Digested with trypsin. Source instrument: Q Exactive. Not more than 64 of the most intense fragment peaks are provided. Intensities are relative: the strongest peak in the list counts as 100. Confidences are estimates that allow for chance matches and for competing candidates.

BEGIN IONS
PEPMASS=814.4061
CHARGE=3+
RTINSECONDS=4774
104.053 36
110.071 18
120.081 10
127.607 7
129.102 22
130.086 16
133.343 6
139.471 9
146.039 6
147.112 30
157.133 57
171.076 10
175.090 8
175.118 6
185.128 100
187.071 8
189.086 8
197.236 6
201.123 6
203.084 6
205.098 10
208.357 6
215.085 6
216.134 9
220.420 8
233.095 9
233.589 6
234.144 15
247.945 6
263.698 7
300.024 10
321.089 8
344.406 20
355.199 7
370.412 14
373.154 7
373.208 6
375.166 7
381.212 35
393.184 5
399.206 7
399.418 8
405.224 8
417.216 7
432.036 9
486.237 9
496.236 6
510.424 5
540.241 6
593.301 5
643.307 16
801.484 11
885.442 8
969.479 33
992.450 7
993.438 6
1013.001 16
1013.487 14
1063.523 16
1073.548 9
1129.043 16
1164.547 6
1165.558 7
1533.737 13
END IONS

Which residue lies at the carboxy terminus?
K = lysine.

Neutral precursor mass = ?
Neutral mass = 3 × (m/z − 1.00728) = 2440.196 Da.

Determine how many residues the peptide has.
It has 22 residues.

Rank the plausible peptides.
IAMTSPAHVTGINRPHDFDFSK (99%)

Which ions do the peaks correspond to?
147.11 -> y1+, 234.14 -> y2+, 381.21 -> y3+, 496.24 -> y4+, 643.31 -> y5+, 992.45 -> y8+, 1533.74 -> y13+, 885.44 -> y15++, 969.48 -> y17++, 1013.00 -> y18++, 1063.52 -> y19++, 1129.04 -> y20++, 1164.55 -> y21++, 185.13 -> b2+, 417.22 -> b4+, 129.10 -> y1-H2O+, 130.09 -> y1-NH3+, 216.13 -> y2-H2O+, 399.21 -> b4-H2O+, 486.24 -> b5-H2O+, 157.13 -> a2+, 171.08 -> internal TS-H2O, 175.09 -> internal AM-CO, 189.09 -> internal TS, 201.12 -> internal VT, 203.08 -> internal AM, 205.10 -> internal MT-CO, 215.09 -> internal MT-H2O, 233.10 -> internal MT, 393.18 -> internal SPAH, 405.22 -> internal PAHV, 104.05 -> immonium M, 110.07 -> immonium H, 120.08 -> immonium F

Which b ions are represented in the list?
b2 and b4.

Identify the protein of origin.
Primer terminal protein (3, P03681, Bacillus phage), residues 131 to 152.